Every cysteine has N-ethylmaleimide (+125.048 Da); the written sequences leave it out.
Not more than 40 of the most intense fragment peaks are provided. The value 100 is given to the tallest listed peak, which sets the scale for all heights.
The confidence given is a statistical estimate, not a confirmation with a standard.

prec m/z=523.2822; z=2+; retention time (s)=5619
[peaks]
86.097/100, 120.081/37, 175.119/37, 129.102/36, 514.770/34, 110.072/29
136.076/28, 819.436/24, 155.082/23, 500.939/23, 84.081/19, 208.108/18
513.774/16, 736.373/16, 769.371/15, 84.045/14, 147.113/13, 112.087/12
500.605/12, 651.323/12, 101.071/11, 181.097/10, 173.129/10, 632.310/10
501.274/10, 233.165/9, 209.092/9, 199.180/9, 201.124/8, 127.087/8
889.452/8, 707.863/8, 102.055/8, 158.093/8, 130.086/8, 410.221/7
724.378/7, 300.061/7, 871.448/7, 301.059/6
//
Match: RVFGTYFR
P(correct): 90%
Other contenders: -
Explained intensity: 26%; Backbone bonds with an ion: 3 of 7; Protein match: LD20667p (Zir, Q9VPI9); Order taken from the database: V2-Y6
Ions assigned:
120.081  F immonium
175.119  y_1+
514.770  parent-NH3++
136.076  Y immonium
112.087  R-NH3 immonium
889.452  y_7+
158.093  y_1-NH3+
724.378  b_6+
871.448  b_7+

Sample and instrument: Sample from Drosophila melanogaster. Sample details: strain: S2R+; material: cells; genotype: control knockdown (lacZ dsRNA). Enzyme used for proteolysis: trypsin. The fragmentation method was HCD, and the measurements were made on Q Exactive Plus.